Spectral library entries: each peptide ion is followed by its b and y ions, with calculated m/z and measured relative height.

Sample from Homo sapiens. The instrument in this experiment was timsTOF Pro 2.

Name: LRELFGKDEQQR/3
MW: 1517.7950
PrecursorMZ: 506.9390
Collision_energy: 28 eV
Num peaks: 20
270.192 9 b2
399.235 49 b3
402.204 96 y6++
431.236 64 y3
480.269 28 b8++
504.249 42 y8++
512.319 100 b4
544.790 47 b9++
560.279 66 y4
608.820 47 b10++
625.312 47 y10++
659.388 68 b5
672.849 25 b11++
675.306 98 y5
716.409 28 b6
803.401 30 y6
844.504 24 b7
860.422 77 y7
959.531 28 b8
1007.490 21 y8

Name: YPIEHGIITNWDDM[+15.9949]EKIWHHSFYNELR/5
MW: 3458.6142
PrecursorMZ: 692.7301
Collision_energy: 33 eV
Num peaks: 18
288.203 74 y2
374.207 33 b3
417.246 76 y3
531.289 38 y4
533.259 100 y8++
640.309 69 b5
694.352 27 y5
697.330 33 b6
751.370 54 y11++
777.865 68 b13++
841.420 33 y6
953.457 47 y14++
1010.970 57 y15++
1068.484 47 y16++
1138.589 18 b10
1161.523 49 y17++
1202.570 14 y9
1218.545 42 y18++

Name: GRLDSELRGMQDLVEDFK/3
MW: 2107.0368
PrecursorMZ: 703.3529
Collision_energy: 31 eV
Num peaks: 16
294.181 48 y2
442.241 40 b4
464.254 55 b8++
538.251 52 y4
637.319 50 y5
658.315 56 b6
679.828 62 b12++
736.370 52 b13++
750.403 24 y6
785.904 68 b14++
833.909 79 y14++
850.425 64 b15++
907.939 79 b16++
947.964 85 y16++
981.473 100 b17++
1181.551 65 y10

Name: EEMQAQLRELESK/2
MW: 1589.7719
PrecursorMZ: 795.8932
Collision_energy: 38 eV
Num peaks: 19
234.145 48 y2
259.092 64 b2
363.187 100 y3
390.133 35 b3
476.271 51 y4
518.192 44 b4
589.229 71 b5
605.314 43 y5
717.287 7 b6
761.415 18 y6
874.499 34 y7
986.472 15 b8
1002.558 52 y8
1073.595 30 y9
1201.654 27 y10
1228.599 35 b10
1332.694 31 y11
1357.642 42 b11
1444.674 26 b12

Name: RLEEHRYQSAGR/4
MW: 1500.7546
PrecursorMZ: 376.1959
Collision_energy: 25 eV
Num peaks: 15
270.192 59 b2
303.178 35 y3
390.210 35 y4
399.235 70 b3
411.222 67 b6++
419.220 46 y7++
487.749 100 y8++
492.754 59 b7++
528.278 74 b4
552.271 49 y9++
556.783 66 b8++
664.329 24 b11++
665.337 61 b5
673.334 70 y11++
681.331 35 y6

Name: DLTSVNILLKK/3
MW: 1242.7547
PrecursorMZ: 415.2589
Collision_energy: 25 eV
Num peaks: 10
275.208 21 y2
330.166 50 b3
388.292 32 y3
457.805 82 y8++
501.376 62 y4
508.329 56 y9++
614.460 92 y5
728.503 84 y6
827.571 100 y7
914.603 36 y8

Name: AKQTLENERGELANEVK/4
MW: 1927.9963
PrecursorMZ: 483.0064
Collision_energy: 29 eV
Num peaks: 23
246.181 38 y2
328.198 36 b3
375.224 18 y3
429.246 100 b4
489.267 87 y4
542.330 37 b5
560.304 68 y5
564.294 25 b10++
572.801 19 y10++
628.815 35 b11++
629.823 54 y11++
671.372 14 b6
673.388 15 y6
685.357 51 b12++
694.344 45 y12++
750.886 28 y13++
801.410 16 y14++
802.430 13 y7
859.452 12 y8
914.458 13 b8
1015.553 18 y9
1258.639 7 y11
1369.707 16 b12

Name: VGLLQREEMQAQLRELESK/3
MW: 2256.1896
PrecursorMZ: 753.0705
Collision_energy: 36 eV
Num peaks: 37
234.145 55 y2
270.181 24 b3
363.187 18 y3
381.211 51 y6++
383.265 18 b4
437.753 57 y7++
476.271 47 y4
501.783 19 y8++
528.779 20 b9++
592.808 37 b10++
601.330 52 y10++
605.314 17 y5
628.327 21 b11++
666.851 28 y11++
667.425 8 b6
731.372 34 y12++
748.898 48 b13++
761.415 19 y6
795.893 36 y13++
796.468 18 b7
826.949 29 b14++
874.499 28 y7
891.470 24 b15++
925.510 25 b8
937.973 51 y15++
948.012 36 b16++
994.515 30 y16++
1002.558 21 y8
1012.533 98 b17++
1051.057 20 y17++
1056.049 100 b18++
1056.551 64 b9
1073.595 26 y9
1079.568 44 y18++
1201.654 4 y10
1255.646 8 b11
1332.694 20 y11

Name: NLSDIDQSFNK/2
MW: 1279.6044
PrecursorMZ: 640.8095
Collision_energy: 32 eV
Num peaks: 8
315.166 84 b3
495.256 63 y4
623.315 46 y5
738.342 77 y6
851.426 65 y7
873.395 43 b8
966.453 100 y8
1053.485 40 y9

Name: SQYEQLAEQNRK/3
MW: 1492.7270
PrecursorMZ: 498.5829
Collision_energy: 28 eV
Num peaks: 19
216.098 16 b2
273.161 18 y4++
337.683 24 y5++
373.201 27 y6++
379.161 16 b3
417.257 19 y3
429.743 17 y7++
493.773 42 y8++
508.204 12 b4
545.315 100 y4
558.294 31 y9++
636.262 5 b5
639.826 63 y10++
674.358 83 y5
745.395 98 y6
749.346 6 b6
858.479 69 y7
986.538 19 y8
1115.580 27 y9

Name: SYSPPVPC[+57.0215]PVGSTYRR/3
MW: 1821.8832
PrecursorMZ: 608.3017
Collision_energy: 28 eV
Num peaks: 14
251.103 13 b2
338.135 28 b3
341.685 61 y5++
419.730 69 y7++
468.257 51 y8++
494.283 34 y3
596.798 77 y10++
646.332 48 y11++
694.859 96 y12++
739.385 31 y6
743.385 100 y13++
786.901 69 y14++
935.506 21 y8
1192.589 21 y10

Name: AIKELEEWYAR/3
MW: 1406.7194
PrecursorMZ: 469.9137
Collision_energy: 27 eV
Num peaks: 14
246.156 23 y2
313.223 49 b3
409.219 88 y3
442.266 18 b4
500.261 59 b8++
555.350 74 b5
595.299 100 y4
612.306 54 y9++
684.393 83 b6
724.341 92 y5
813.435 22 b7
853.384 29 y6
966.468 47 y7
1095.510 28 y8

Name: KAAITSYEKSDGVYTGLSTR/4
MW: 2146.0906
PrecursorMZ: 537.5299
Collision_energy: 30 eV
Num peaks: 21
271.176 2 b3
276.167 5 y2
363.199 16 y3
384.261 31 b4
476.283 11 y4
485.308 9 b5
533.304 100 y5
572.340 15 b6
597.804 12 b11++
626.314 20 b12++
634.352 57 y6
675.849 18 b13++
735.404 22 b7
757.380 21 b14++
797.415 25 y7
807.904 12 b15++
836.415 11 b16++
864.446 13 b8
992.541 5 b9
1079.573 10 b10
1194.600 4 b11

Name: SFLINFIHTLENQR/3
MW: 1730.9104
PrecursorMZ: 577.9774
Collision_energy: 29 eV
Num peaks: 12
348.192 79 b3
449.230 100 y7++
505.773 54 y8++
546.263 31 y4
636.328 88 y10++
659.347 62 y5
692.870 74 y11++
749.412 85 y12++
760.395 65 y6
897.454 36 y7
1010.538 61 y8
1271.649 25 y10